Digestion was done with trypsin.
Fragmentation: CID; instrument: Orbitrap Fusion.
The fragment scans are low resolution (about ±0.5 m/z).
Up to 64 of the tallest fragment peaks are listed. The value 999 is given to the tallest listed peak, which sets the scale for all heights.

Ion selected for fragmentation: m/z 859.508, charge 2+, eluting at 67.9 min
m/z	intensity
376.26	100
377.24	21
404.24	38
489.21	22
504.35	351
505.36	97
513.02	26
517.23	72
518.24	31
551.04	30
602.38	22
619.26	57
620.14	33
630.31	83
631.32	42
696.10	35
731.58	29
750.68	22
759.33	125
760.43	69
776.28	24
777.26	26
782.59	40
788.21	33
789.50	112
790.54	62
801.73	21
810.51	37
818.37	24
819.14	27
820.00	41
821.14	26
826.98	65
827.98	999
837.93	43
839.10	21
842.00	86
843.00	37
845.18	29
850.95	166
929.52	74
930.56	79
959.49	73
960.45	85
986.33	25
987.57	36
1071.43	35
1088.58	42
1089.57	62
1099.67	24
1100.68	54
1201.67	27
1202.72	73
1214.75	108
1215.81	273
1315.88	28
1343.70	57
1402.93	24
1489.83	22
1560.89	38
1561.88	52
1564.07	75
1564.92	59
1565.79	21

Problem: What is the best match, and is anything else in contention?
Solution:
- [TMT6plex]-SSLLEK[Acetyl]GLDGAK[TMT6plex], confident

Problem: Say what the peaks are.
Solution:
376.26	y1
504.35	y3
619.26	y4
789.50	y6
959.49	y7
1088.58	y8
1201.67	y9
404.24	b2
517.23	b3
630.31	b4
759.33	b5
929.52	b6
1099.67	b8
1214.75	b9
489.21	a3
377.24	y1 M+1
505.36	y3 M+1
518.24	b3 M+1
631.32	b4 M+1
760.43	b5 M+1
790.54	y6 M+1